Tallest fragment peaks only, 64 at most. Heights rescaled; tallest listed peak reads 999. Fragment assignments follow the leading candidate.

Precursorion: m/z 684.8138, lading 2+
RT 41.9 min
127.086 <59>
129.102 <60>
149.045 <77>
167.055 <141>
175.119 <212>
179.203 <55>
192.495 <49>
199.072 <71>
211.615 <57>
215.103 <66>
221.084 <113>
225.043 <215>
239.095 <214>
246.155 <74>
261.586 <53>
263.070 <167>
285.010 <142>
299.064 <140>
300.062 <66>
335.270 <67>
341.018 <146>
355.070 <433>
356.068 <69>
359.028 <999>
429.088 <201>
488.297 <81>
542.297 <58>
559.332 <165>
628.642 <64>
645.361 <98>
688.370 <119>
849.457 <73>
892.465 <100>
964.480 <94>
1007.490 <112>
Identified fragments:
ion	m/z
y1	175.119
y5	559.332
y6	688.370
y9	1007.490
y8	892.465
y4	488.297
y2	246.155
b2	215.103
Potential peptides:
1. VDM(ox)DGFEAAK(carb)AR [fairly high]
Mods: oxidation on M3 and carbamylation on K10 | Monoisotopic mass: 1367.6140 Da | Error: -0.7 ppm | Protein's organism: Salpingoeca rosetta

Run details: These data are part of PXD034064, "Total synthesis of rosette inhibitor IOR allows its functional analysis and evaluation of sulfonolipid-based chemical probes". The digestion used trypsin.